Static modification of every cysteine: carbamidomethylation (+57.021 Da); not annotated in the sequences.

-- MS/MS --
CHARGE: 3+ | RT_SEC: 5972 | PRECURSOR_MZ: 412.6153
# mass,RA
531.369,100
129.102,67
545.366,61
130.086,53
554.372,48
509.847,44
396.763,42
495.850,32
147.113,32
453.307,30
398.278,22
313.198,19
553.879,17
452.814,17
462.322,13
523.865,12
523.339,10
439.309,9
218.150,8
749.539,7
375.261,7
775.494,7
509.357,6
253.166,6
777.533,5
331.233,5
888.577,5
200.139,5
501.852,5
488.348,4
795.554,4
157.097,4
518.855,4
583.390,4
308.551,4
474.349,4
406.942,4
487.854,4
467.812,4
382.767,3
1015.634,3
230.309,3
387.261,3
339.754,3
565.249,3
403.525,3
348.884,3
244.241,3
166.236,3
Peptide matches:
1) (carb)-LRPLLRILAK 80%
Precursor neutral mass: 1234.824 Da
Fragment ions: [(129.102, "a1"), (130.086, "y1-NH3"), (147.113, "y1"), (157.097, "b1"), (200.139, "y2-H2O"), (218.150, "y2"), (253.166, "b4-H2O^2"), (308.551, "y8^3"), (313.198, "b2"), (331.233, "y3"), (396.763, "b6^2"), (406.942, "p-NH3^3"), (453.307, "b7^2"), (462.322, "y8^2"), (509.847, "b8^2"), (523.339, "b4"), (545.366, "b9^2"), (583.390, "y5-NH3"), (775.494, "b6-NH3"), (888.577, "b7-NH3")]

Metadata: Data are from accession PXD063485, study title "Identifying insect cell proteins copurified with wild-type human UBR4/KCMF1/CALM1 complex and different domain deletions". The sample was sourced from Trichoplusia ni. Proteins were cut into peptides with trypsin. Peptides were fragmented with HCD and the spectra were recorded on Orbitrap Exploris 480.